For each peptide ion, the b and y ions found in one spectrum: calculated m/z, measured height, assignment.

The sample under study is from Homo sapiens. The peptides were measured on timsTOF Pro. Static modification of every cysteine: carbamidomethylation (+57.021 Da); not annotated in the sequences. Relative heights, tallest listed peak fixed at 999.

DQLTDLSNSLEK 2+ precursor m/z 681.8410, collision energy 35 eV
244.093 (999) (b2)
389.239 (586) (y3)
476.271 (413) (y4)
590.314 (702) (y5)
677.346 (446) (y6)
686.336 (842) (b6)
790.430 (735) (y7)
905.457 (339) (y8)
1006.505 (726) (y9)
1087.527 (248) (b10)
1119.589 (446) (y10)

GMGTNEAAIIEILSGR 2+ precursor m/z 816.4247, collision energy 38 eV
246.091 (236) (b3)
319.172 (168) (y3)
347.138 (238) (b4)
432.257 (164) (y4)
461.181 (251) (b5)
545.341 (133) (y5)
590.224 (639) (b6)
661.261 (358) (b7)
674.383 (462) (y6)
732.298 (633) (b8)
787.467 (576) (y7)
845.382 (386) (b9)
900.551 (733) (y8)
958.466 (181) (b10)
971.588 (949) (y9)
1042.625 (999) (y10)
1087.509 (408) (b11)
1171.668 (292) (y11)
1200.593 (155) (b12)
1285.711 (157) (y12)
1313.677 (140) (b13)
1386.759 (170) (y13)
1443.780 (92) (y14)

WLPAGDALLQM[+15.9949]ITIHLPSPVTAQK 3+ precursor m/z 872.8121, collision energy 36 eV
275.171 (370) (y2)
300.171 (618) (b2)
397.223 (353) (b3)
468.261 (508) (b4)
640.309 (248) (b6)
643.377 (315) (y6)
730.409 (381) (y7)
827.462 (403) (y8)
840.461 (248) (y15++)
897.003 (524) (y16++)
940.546 (304) (y9)
989.064 (260) (y18++)
1065.573 (513) (b10)
1075.088 (817) (y20++)
1077.605 (403) (y10)
1110.606 (364) (y21++)
1159.133 (999) (y22++)
1291.737 (149) (y12)
1551.856 (149) (y14)

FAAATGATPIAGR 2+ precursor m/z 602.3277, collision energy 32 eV
219.113 (205) (b2)
232.140 (102) (y2)
290.150 (168) (b3)
303.178 (68) (y3)
361.187 (116) (b4)
416.262 (146) (y4)
462.235 (113) (b5)
513.314 (879) (y5)
519.256 (62) (b6)
590.293 (90) (b7)
614.362 (408) (y6)
685.399 (367) (y7)
691.341 (93) (b8)
742.421 (999) (y8)
788.394 (53) (b9)
843.468 (811) (y9)
901.478 (14) (b10)
914.505 (498) (y10)
985.543 (436) (y11)
1056.580 (117) (y12)

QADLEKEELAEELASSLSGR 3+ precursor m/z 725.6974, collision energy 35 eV
319.172 (521) (y3)
432.257 (484) (y4)
519.289 (392) (y5)
606.321 (570) (y6)
628.804 (999) (b11++)
677.358 (306) (y7)
790.442 (392) (y8)
919.484 (221) (y9)
1048.527 (306) (y10)
1056.521 (245) (b9)
1127.558 (208) (b10)
1232.648 (429) (y12)

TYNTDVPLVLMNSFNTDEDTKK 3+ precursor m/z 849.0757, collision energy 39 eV
265.118 (722) (b2)
379.161 (973) (b3)
480.209 (593) (b4)
491.282 (741) (y4)
549.259 (651) (y9++)
592.775 (786) (y10++)
595.236 (947) (b5)
620.325 (999) (y5)
649.797 (677) (y11++)
694.304 (554) (b6)
715.317 (464) (y12++)
735.352 (219) (y6)
771.859 (651) (y13++)
791.357 (464) (b7)
821.393 (528) (y14++)
836.400 (483) (y7)
877.935 (329) (y15++)
926.461 (767) (y16++)
950.443 (419) (y8)
975.996 (541) (y17++)
1003.509 (335) (b9)
1033.509 (509) (y18++)
1084.033 (541) (y19++)
1097.511 (425) (y9)
1141.054 (967) (y20++)
1184.543 (174) (y10)
1298.586 (690) (y11)
1429.626 (496) (y12)
1641.779 (516) (y14)

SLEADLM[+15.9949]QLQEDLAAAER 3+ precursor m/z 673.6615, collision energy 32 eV
446.236 (976) (y4)
517.273 (999) (y5)
745.384 (795) (y7)
874.427 (613) (y8)
1002.485 (919) (y9)

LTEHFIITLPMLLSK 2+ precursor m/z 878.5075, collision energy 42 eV
234.145 (620) (y2)
347.229 (652) (y3)
460.313 (161) (y4)
481.241 (999) (b4)
628.309 (403) (b5)
688.406 (329) (y6)
741.393 (807) (b6)
801.490 (496) (y7)
854.477 (546) (b7)
902.538 (329) (y8)
955.525 (447) (b8)
1015.622 (484) (y9)
1068.609 (453) (b9)
1128.706 (372) (y10)
1275.775 (379) (y11)
1296.702 (62) (b11)
1409.786 (298) (b12)
1412.833 (360) (y12)
1522.870 (112) (b13)